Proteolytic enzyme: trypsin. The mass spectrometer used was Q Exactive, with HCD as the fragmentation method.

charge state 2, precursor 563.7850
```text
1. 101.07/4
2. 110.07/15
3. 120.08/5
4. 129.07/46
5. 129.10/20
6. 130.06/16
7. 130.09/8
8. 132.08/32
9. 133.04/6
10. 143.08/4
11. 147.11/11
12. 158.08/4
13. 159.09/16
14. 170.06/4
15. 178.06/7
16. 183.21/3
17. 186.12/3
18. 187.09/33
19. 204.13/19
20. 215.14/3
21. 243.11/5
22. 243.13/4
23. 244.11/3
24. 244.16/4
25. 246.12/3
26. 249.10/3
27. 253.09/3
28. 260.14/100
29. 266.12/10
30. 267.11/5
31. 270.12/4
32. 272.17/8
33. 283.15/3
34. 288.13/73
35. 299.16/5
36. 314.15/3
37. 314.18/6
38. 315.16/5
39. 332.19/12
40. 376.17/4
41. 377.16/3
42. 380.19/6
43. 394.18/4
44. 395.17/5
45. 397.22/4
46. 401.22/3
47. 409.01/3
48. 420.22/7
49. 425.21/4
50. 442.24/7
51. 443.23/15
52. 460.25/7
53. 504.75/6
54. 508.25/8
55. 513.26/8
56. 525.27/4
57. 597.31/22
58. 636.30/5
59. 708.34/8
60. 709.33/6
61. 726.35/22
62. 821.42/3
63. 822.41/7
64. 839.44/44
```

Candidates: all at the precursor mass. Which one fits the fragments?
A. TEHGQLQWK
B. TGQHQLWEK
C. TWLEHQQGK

Answer: C
Counting the matched b and y ions gives 2 for A, 2 for B and 12 for C.

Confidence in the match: almost certain
Assigned peaks:
ion	m/z
a2	260.14
b2	288.13
y7	839.44
y6	726.35
y5	597.31
y1-H2O	129.10
y2	204.13
immonium W	159.09
y4-NH3	443.23
immonium H	110.07
y3	332.19
y1	147.11
internal HQ	266.12
y8++	513.26
internal LEHQ	508.25
y1-NH3	130.09
y6-H2O	708.34
y7++	420.22
y4-H2O	442.24
y7-NH3	822.41
y4	460.25
y8-NH3++	504.75
y3-H2O	314.18
internal LEH	380.19
y6-NH3	709.33
y3-NH3	315.16
y5++	299.16
internal EHQ	395.17
internal EH	267.11
immonium Q	101.07
internal HQQ	394.18
internal LE	243.13
b2-H2O	270.12
y2-H2O	186.12
y7-H2O	821.42
internal EH-H2O	249.10
internal EHQ-H2O	377.16
internal LE-CO	215.14
b3	401.22